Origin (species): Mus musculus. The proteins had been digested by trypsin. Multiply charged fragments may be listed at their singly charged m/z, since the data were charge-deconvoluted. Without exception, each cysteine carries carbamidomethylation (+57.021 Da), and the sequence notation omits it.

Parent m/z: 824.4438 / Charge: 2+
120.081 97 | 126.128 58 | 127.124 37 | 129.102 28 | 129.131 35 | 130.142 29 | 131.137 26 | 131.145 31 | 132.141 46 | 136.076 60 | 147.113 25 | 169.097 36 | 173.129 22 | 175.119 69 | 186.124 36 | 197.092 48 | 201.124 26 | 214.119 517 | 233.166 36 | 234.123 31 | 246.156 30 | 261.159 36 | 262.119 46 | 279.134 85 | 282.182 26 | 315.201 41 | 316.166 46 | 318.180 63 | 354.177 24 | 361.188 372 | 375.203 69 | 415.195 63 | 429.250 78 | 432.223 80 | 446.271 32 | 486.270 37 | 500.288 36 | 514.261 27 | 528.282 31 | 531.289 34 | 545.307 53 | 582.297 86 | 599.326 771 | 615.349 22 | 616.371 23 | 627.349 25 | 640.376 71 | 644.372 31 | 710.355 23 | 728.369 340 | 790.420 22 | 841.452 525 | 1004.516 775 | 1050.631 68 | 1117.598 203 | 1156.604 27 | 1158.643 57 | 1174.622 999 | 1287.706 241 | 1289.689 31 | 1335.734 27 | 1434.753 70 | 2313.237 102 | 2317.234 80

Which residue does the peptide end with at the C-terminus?
Arginine, symbol R.

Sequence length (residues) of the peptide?
Residues: 14.

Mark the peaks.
[(175.119, "y1 +R"), (246.156, "y2 +A"), (599.326, "y5 +PQQ"), (728.369, "y6 +E"), (841.452, "y7 +L"), (1004.516, "y8 +Y"), (1117.598, "y9 +L"), (1174.622, "y10 +G"), (1287.706, "y11 +L"), (214.119, "b2 +VN"), (361.188, "b3 +F"), (531.289, "b5 +LG"), (644.372, "b6 +L"), (582.297, "y5-NH3"), (710.355, "y6-H2O"), (1156.604, "y10-H2O"), (197.092, "b2-NH3"), (514.261, "b5-NH3"), (627.349, "b6-NH3"), (790.420, "b7-NH3"), (186.124, "a2"), (233.166, "int(FL-CO)"), (234.123, "int(NF-CO)"), (261.159, "int(FL)"), (262.119, "int(NF)"), (318.180, "int(FLG)"), (354.177, "int(PQQ)"), (375.203, "int(NFL)"), (432.223, "int(NFLG)"), (120.081, "imm F"), (136.076, "imm Y")]

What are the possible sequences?
VNFLGLYLEPQQAR 99%

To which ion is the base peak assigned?
For m/z 1174.622, the assignment is y10: the last 10 residues (GLYLEPQQAR), charge 1+.